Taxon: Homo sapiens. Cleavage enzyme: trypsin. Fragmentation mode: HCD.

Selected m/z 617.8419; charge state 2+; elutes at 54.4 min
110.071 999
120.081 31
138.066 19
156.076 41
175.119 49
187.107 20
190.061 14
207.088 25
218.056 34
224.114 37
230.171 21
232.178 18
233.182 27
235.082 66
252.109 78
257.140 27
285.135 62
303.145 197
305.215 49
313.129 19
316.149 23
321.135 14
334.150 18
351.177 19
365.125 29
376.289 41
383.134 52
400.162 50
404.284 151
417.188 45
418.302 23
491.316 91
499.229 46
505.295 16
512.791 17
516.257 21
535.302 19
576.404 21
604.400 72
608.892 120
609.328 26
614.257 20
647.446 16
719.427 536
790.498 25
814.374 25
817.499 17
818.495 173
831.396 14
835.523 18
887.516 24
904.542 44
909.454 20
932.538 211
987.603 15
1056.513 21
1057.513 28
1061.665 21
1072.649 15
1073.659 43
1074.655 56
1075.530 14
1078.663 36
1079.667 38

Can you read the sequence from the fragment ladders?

The precursor at m/z 617.8419, charge 2+, has a neutral mass of 1233.669 Da.

Series: y; read from: C-terminus; start: water plus a proton (19.018):
y2 303.145: +284.127 = tentatively F + H, order unknown
y3 417.188: +114.043 = N
y4 516.257: +99.069 = V
y 831.396: +315.139 = tentatively E + W, order unknown
How far from the last y ion to MH+? 403.28 = V with the terminal +304.21

b series, read from the N-terminus, starting from a proton (1.007):
b1 404.284: +403.277 = V with the terminal +304.21
b2 491.316: +87.032 = S
b3 604.400: +113.084 = L/I
b4 719.427: +115.027 = D
b5 818.495: +99.068 = V
b6 932.538: +114.043 = N
What is left from the last b ion to MH+ less water: 284.13 = tentatively F + H, order unknown

So far the sequence reads [TMTpro]-VSLDVN<gap 284.127>, with masses in place of the unread parts. I and L are not distinguished.

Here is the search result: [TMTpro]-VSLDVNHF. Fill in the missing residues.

The gap of 284.127 is HF, calculated 284.127.
Calculated mass 1233.668 Da; observed 1233.669 Da.

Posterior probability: 99%
Marked peaks: Imm-H = 110.071 | b4 = 719.427 | b6 = 932.538 | y2 = 303.145 | b5 = 818.495 | b1 = 404.284 | b2 = 491.316 | NH internal = 252.109 | b3 = 604.400 | y2-H2O = 285.135 | y3-NH3 = 400.162 | cleaved tag = 305.215 | y4-NH3 = 499.229 | y3 = 417.188 | a6 = 904.542 | a1 = 376.289 | NH-CO internal = 224.114 | Imm-F = 120.081 | p-NH3 2+ = 609.328 | y7-NH3 = 814.374 | a5 = 790.498 | y5 2+ = 316.149 | a3 = 576.404 | y4 = 516.257 | y5-NH3 = 614.257 | b7 2+ = 535.302 | VNH internal = 351.177 | y7 = 831.396